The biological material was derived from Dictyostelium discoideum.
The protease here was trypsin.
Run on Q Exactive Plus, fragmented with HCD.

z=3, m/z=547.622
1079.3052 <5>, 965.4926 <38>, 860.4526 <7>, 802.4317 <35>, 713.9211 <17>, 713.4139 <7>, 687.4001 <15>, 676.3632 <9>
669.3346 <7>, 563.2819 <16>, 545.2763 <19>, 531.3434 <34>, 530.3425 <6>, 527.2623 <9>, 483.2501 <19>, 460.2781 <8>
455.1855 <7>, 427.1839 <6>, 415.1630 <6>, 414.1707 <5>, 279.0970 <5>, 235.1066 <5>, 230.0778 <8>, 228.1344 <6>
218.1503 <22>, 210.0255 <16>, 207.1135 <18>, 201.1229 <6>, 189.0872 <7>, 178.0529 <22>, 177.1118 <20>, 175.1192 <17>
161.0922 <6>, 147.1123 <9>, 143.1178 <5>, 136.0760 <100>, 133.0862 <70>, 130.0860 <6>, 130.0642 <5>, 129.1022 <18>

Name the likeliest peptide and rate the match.
STGFGLIYDNLEIAK [0.99]

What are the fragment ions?
- y1-H2O, 129.1022
- y1-NH3, 130.0860
- Imm-Y, 136.0760
- y1, 147.1123
- a2, 161.0922
- b2, 189.0872
- y2-NH3, 201.1229
- y2, 218.1503
- internal NL, 228.1344
- internal DN, 230.0778
- internal YD, 279.0970
- y4, 460.2781
- y8++, 483.2501
- b6-H2O, 545.2763
- b6, 563.2819
- b7, 676.3632
- y6, 687.4001
- y7, 802.4317
- y8, 965.4926

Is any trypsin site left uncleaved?
The peptide contains none.

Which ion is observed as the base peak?
mz=136.0760; ion=Imm-Y; description=the immonium ion of tyrosine